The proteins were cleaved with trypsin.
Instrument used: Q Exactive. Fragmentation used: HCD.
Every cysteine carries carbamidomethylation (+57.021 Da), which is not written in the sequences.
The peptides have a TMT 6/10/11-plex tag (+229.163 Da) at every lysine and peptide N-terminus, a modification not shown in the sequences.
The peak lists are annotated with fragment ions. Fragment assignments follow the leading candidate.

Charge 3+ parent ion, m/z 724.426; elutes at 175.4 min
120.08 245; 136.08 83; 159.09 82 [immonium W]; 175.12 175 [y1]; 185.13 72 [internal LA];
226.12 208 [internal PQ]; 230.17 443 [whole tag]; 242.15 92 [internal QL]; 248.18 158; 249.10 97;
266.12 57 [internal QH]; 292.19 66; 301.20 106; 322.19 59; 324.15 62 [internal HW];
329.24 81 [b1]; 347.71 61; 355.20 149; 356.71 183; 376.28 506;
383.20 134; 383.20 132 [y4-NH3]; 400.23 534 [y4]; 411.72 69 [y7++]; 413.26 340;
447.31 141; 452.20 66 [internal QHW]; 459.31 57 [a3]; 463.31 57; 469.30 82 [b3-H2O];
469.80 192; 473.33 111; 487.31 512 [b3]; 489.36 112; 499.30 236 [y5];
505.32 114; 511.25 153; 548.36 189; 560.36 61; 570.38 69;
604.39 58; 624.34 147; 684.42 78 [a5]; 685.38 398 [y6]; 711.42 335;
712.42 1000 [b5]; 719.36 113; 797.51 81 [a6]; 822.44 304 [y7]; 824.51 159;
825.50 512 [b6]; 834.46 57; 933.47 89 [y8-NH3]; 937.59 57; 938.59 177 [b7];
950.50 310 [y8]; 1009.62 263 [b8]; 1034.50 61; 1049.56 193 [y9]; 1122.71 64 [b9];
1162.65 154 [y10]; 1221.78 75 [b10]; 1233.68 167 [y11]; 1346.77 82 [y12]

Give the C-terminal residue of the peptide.
It is arginine (R).

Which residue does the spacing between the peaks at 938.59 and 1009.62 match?
The gap amounts to 71.03; the matching residue is alanine (A) at residue mass 71.04.

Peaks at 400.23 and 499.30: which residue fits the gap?
Spacing 99.07 -> valine (V), residue mass 99.07.

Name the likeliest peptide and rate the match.
VGTPQLLALVQHWVPGAR (confidence 99%)